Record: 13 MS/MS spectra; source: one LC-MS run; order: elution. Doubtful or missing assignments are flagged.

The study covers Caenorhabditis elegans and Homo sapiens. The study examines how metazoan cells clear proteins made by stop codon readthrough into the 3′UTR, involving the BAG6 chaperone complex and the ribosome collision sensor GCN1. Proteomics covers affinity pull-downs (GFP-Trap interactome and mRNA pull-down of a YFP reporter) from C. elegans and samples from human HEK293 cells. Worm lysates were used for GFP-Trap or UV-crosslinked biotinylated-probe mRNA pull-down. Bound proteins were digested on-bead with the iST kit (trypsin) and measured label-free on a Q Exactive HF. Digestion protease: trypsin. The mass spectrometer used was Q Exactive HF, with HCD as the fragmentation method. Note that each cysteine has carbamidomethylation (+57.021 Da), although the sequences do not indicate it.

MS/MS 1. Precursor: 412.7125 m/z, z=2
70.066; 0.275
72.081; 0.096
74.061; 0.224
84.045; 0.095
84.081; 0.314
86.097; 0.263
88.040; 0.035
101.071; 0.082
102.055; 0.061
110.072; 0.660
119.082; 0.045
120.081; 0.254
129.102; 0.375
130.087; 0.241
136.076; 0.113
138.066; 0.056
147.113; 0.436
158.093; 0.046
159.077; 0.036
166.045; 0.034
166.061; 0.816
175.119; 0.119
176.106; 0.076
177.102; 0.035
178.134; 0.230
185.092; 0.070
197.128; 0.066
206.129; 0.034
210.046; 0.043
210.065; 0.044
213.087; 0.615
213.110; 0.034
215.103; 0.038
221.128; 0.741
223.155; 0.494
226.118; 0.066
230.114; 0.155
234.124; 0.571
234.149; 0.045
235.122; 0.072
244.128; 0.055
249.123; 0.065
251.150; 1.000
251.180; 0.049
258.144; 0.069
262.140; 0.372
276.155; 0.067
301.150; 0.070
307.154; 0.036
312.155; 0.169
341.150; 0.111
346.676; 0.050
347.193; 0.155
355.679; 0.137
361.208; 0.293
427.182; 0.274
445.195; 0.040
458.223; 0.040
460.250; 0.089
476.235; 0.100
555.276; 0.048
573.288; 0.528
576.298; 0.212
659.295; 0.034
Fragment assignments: 147.11 (y1); 276.16 (y2); 347.19 (y3); 576.30 (y5); 249.12 (b2); 129.10 (y1-H2O); 130.09 (y1-NH3); 258.14 (y2-H2O); 458.22 (y4-NH3); 74.06 (a1); 221.13 (a2); 301.15 (internal TQA); 84.05 (E-H2O immonium); 84.08 (K-NH3 immonium); 101.07 (Q immonium); 102.06 (E immonium); 120.08 (F immonium)
Assignment: TFTQAEK - low

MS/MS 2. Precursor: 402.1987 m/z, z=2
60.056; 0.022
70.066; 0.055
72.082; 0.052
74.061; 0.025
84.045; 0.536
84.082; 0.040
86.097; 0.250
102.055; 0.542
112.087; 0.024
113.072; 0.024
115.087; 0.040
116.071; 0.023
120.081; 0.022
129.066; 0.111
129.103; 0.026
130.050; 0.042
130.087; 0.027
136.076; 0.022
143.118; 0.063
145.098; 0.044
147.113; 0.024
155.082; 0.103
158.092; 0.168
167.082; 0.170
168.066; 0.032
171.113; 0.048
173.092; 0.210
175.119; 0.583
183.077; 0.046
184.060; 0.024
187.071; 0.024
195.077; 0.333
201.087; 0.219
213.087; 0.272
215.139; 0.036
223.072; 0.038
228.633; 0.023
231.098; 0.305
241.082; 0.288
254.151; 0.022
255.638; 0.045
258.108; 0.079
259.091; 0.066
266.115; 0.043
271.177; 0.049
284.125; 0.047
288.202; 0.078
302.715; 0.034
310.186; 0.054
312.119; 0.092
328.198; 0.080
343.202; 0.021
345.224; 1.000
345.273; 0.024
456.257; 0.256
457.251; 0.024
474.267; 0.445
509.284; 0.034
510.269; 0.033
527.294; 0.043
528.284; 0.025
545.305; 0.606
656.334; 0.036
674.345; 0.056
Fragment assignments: 175.12 (y1); 288.20 (y2); 345.22 (y3); 474.27 (y4); 545.31 (y5); 674.35 (y6); 259.09 (b2); 158.09 (y1-NH3); 271.18 (y2-NH3); 328.20 (y3-NH3); 456.26 (y4-H2O); 228.63 (y4-H2O²⁺); 527.29 (y5-H2O); 528.28 (y5-NH3); 656.33 (y6-H2O); 241.08 (b2-H2O); 312.12 (b3-H2O); 102.06 (a1); 231.10 (a2); 143.12 (internal GL-CO); 171.11 (internal GL); 173.09 (internal EA-CO); 183.08 (internal EA-H2O); 187.07 (internal EG); 201.09 (internal EA); 258.11 (internal AEG); 84.05 (E-H2O immonium); 86.10 (L/I immonium); 112.09 (R-NH3 immonium)
Assignment: EEAEGLR - very high
Elemental formula: C32H54N10O14

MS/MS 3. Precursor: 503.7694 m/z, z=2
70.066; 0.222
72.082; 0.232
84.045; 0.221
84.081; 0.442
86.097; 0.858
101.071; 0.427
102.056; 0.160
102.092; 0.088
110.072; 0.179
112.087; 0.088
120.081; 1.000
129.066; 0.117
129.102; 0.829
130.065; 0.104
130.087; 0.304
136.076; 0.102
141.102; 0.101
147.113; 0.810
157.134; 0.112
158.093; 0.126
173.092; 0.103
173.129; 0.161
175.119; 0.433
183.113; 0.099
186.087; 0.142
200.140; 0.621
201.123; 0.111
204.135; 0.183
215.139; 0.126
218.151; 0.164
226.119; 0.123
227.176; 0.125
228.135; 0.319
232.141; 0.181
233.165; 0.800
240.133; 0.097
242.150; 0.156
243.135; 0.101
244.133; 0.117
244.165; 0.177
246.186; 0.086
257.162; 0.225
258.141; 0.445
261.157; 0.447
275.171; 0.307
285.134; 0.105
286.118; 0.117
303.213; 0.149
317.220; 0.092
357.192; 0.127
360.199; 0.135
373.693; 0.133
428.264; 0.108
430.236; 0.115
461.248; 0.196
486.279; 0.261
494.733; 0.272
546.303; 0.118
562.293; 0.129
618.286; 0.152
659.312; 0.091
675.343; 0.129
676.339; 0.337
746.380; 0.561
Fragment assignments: 147.11 (y1); 303.21 (y2); 546.30 (y4); 675.34 (y5); 746.38 (y6); 373.69 (y6²⁺); 430.24 (y7²⁺); 261.16 (b2); 129.10 (y1-H2O); 130.09 (y1-NH3); 233.17 (a2); 84.05 (E-H2O immonium); 84.08 (K-NH3 immonium); 86.10 (L/I immonium); 101.07 (Q immonium); 102.06 (E immonium); 112.09 (R-NH3 immonium); 120.08 (F immonium)
Assignment: FLAEQDRK - high
Elemental formula: C44H71N13O14

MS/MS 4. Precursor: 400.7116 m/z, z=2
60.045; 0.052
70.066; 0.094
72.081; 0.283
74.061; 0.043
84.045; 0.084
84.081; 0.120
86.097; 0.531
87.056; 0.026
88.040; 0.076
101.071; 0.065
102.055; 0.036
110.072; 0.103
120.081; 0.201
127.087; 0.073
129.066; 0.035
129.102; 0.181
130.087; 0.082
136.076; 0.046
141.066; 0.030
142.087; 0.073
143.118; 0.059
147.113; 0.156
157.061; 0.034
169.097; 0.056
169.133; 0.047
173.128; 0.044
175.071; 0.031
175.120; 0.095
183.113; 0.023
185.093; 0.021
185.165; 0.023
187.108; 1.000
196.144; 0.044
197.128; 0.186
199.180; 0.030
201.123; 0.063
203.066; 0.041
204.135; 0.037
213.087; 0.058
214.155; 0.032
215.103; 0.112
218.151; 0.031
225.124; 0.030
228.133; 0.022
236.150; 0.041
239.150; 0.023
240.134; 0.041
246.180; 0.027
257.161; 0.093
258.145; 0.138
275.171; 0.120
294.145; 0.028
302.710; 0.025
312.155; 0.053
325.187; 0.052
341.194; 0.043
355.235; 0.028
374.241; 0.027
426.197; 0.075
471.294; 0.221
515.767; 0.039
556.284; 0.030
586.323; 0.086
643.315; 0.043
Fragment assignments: 147.11 (y1); 275.17 (y2); 374.24 (y3); 471.29 (y4); 236.15 (y4²⁺); 586.32 (y5); 215.10 (b2); 129.10 (y1-H2O); 130.09 (y1-NH3); 257.16 (y2-H2O); 258.15 (y2-NH3); 88.04 (a1); 187.11 (a2); 169.13 (internal PV-CO); 185.09 (internal DP-CO); 197.13 (internal PV); 213.09 (internal DP); 228.13 (internal VQ); 312.16 (internal VDP); 325.19 (internal PVQ); 70.07 (P immonium); 72.08 (V immonium); 84.05 (Q-NH3 immonium); 84.08 (K-NH3 immonium); 101.07 (Q immonium)
Assignment: DVDPVQK - high
Elemental formula: C34H57N9O13

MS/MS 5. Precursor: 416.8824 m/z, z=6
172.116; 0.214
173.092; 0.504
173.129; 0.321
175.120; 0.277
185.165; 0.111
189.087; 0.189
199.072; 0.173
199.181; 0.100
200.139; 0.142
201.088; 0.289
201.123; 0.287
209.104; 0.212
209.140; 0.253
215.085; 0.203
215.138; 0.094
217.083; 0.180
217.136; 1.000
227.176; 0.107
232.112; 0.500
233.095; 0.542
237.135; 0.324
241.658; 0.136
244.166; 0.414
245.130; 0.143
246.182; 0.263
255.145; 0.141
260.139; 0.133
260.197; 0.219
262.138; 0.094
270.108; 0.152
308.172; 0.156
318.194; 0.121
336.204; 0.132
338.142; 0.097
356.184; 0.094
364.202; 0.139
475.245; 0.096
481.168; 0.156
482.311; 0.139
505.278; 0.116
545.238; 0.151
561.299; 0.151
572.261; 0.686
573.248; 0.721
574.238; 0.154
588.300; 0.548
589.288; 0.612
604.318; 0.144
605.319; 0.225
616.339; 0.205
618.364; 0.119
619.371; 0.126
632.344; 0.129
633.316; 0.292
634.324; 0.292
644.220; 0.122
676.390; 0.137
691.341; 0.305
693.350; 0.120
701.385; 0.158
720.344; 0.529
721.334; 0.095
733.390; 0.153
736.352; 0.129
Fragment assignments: 246.18 (y2); 173.13 (y3²⁺); 482.31 (y4); 241.66 (y4²⁺); 619.37 (y5)
Assignment: AAESAEAHVVHATEHHTVHHVVK - low

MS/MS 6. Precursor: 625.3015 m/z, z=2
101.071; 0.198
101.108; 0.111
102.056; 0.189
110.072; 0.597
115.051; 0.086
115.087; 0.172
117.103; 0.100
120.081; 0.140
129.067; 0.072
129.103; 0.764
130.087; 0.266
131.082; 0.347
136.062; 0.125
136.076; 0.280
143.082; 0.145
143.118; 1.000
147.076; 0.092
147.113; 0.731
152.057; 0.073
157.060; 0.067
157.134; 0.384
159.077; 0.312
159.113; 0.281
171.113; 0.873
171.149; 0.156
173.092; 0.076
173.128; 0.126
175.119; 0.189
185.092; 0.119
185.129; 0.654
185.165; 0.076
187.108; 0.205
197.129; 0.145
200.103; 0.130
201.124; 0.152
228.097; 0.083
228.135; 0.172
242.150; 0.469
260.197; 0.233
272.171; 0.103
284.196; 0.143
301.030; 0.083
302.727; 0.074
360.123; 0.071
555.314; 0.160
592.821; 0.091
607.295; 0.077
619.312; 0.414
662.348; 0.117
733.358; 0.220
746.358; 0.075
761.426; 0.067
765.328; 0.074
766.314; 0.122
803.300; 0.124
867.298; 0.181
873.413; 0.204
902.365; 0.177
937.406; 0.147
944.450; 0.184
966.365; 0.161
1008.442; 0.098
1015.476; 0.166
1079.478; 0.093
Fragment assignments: none
Assignment: none found

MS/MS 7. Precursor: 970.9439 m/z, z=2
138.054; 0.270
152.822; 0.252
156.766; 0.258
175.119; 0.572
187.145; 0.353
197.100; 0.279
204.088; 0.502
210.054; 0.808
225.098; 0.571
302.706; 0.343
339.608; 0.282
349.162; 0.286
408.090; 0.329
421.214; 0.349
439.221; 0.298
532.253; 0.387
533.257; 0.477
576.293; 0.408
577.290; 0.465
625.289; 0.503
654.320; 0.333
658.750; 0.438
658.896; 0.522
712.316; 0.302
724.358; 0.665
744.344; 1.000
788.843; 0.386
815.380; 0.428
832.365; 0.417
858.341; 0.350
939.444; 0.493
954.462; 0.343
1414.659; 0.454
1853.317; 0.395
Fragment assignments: none
Assignment: no reliable match

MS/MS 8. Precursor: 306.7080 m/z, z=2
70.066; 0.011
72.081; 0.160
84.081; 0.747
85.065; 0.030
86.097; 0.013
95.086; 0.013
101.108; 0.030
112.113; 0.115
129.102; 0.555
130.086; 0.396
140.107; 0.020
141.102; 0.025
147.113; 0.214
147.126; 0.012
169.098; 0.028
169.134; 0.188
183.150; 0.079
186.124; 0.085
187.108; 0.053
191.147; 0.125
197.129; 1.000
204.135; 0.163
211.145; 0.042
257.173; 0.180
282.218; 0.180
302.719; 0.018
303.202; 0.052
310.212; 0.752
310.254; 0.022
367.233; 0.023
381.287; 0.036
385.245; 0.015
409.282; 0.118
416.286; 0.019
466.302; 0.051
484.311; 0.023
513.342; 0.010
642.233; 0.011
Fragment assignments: none
Assignment: no reliable match

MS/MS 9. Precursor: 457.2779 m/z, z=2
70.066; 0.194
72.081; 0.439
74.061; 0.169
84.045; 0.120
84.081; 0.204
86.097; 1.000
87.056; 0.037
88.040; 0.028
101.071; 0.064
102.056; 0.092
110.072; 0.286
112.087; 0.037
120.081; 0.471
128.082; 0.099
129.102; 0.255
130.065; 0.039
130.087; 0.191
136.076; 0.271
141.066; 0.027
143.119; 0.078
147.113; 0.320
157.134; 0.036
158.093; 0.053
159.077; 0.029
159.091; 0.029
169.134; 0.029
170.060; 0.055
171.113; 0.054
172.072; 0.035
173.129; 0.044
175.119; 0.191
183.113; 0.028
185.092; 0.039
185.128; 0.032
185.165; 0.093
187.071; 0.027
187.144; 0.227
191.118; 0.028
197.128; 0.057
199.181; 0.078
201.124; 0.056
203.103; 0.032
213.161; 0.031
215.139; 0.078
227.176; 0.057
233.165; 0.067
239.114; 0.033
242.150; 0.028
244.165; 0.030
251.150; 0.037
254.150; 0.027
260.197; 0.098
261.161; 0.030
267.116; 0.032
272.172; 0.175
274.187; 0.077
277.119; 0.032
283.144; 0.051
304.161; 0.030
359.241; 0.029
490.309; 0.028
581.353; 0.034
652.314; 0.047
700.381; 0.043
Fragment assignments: none
Assignment: no peptide assigned

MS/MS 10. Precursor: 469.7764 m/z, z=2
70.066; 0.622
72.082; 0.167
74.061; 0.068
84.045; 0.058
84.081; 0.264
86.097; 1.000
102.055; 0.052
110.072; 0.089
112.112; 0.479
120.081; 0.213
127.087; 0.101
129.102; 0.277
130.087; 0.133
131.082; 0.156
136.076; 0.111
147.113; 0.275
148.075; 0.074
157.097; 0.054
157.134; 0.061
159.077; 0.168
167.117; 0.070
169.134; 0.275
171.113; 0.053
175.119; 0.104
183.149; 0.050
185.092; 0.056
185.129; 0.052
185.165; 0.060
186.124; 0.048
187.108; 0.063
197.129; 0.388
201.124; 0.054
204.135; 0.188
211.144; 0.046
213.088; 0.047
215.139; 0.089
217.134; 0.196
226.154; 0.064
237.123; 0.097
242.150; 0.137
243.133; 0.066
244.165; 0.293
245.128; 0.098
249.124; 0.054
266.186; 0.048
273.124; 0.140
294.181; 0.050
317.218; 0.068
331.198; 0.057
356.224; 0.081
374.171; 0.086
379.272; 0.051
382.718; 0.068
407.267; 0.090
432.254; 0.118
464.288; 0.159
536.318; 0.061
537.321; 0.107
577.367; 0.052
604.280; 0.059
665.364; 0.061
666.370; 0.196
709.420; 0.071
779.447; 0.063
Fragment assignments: none
Assignment: unassigned

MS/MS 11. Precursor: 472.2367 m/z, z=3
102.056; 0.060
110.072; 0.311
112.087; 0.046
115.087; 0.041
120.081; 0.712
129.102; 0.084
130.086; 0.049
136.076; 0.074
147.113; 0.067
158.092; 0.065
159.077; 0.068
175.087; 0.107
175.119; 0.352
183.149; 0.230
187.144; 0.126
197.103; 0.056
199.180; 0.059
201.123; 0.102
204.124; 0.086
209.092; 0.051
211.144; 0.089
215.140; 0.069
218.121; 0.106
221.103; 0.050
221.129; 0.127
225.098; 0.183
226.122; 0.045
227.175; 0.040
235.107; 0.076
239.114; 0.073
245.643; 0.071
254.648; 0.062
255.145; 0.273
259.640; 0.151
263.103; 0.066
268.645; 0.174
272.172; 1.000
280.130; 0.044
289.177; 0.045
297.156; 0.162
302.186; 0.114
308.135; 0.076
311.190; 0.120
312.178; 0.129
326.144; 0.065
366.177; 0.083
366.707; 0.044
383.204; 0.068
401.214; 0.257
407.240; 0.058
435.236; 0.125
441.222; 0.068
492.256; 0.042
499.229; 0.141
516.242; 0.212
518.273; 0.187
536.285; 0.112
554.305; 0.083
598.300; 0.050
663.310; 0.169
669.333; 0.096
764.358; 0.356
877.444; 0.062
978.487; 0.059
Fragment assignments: none
Assignment: unassigned

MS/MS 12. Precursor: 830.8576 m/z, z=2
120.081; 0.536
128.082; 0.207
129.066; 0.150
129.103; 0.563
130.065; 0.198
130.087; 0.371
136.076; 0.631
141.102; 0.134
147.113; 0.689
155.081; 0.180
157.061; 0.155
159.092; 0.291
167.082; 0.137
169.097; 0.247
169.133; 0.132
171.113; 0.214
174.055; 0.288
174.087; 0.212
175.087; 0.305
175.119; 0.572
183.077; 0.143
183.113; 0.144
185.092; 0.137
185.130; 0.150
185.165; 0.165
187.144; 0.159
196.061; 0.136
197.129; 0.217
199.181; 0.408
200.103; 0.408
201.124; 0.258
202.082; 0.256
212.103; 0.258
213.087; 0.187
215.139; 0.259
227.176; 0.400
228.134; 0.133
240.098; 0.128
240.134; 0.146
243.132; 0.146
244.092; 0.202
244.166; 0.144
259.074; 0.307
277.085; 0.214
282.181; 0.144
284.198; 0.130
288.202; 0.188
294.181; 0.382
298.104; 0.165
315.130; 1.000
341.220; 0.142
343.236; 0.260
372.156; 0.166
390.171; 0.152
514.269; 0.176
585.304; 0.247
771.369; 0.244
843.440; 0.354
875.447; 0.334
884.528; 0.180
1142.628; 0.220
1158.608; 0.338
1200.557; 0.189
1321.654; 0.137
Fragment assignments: none
Assignment: none found

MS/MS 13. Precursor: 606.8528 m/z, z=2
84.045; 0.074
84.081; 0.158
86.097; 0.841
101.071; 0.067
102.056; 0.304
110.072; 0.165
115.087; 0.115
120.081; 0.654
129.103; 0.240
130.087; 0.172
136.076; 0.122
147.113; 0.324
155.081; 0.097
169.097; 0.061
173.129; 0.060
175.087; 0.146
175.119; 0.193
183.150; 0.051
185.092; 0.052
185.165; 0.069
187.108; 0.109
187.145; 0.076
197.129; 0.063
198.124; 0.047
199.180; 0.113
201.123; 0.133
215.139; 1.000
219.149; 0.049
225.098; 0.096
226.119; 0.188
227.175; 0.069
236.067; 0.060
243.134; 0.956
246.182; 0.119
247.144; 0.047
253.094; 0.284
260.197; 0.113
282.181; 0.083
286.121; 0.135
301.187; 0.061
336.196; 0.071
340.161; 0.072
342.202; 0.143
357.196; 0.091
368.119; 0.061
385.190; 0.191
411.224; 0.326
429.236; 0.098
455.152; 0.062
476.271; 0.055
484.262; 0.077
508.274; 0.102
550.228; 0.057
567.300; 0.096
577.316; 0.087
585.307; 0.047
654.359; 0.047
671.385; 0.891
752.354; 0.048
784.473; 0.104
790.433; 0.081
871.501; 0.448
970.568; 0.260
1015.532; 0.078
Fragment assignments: none
Assignment: no reliable match